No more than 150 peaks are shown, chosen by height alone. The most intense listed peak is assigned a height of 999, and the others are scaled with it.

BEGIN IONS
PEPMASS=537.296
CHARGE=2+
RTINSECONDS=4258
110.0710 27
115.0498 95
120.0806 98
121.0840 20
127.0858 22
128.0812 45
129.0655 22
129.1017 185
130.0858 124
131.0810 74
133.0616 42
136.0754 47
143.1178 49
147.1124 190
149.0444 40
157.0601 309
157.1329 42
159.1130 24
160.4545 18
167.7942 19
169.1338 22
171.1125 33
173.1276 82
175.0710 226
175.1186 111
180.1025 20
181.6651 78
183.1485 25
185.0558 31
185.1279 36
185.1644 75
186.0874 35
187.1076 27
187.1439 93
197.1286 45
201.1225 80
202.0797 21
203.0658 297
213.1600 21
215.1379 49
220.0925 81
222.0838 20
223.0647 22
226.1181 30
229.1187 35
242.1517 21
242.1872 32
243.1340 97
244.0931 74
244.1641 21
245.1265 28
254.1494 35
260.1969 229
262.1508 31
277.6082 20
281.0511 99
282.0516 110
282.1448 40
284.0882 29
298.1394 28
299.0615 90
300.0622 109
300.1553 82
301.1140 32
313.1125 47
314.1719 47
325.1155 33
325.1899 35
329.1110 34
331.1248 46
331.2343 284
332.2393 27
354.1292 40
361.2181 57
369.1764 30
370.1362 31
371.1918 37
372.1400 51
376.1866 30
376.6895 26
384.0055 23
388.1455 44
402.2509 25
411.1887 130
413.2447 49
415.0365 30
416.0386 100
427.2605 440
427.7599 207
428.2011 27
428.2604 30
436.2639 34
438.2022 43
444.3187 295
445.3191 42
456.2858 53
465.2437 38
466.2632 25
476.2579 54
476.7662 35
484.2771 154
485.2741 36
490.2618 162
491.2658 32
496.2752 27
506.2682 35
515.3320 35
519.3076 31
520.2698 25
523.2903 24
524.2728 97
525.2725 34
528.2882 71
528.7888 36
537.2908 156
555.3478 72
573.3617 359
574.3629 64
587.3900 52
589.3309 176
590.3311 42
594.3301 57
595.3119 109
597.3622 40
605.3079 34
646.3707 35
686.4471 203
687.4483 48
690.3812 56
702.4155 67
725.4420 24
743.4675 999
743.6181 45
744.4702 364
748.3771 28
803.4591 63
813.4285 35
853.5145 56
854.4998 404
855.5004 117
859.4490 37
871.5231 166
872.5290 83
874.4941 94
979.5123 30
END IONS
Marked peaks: y1 147.1124, y2 260.1969, y3 331.2343, y4 444.3187, y5 573.3617, y6 686.4471, y7 743.4675, y8 871.5231, y8++ 436.2639, b2 203.0658, b3 331.1248, b4 388.1455, y1-H2O 129.1017, y1-NH3 130.0858, y2-H2O 242.1872, y5-H2O 555.3478, y8-H2O 853.5145, y8-NH3 854.4998, y8-H2O++ 427.2605, b2-H2O 185.0558, b3-H2O 313.1125, b4-H2O 370.1362, a2 175.0710, p-H2O++ 528.2882, int GL-CO 143.1178, int LA-CO 157.1329, int GL 171.1125, int LA 185.1279, int QG 186.0874, int LE-CO 215.1379, int LE 243.1340, int DQ 244.0931, int GLE-H2O 282.1448, int GLE 300.1553, int DQG 301.1140, int ELA 314.1719, y3 isotope 332.2393, y8-H2O++ isotope 427.7599, y8-H2O++ 2nd isotope 428.2604, y4 isotope 445.3191, p-H2O++ isotope 528.7888, y5 isotope 574.3629, y6 isotope 687.4483, y7 isotope 744.4702, y8-NH3 isotope 855.5004, y8 isotope 872.5290
First choice: SDQGLELALK (prob. 0.99)
Explained intensity: 55%
Backbone bonds with an ion: 8 of 9

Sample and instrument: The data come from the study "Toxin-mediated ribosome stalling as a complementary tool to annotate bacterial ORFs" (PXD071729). Sample species: Mycobacterium tuberculosis H37Rv. The digest was prepared with trypsin. Measurements were performed with Orbitrap Eclipse as the instrument.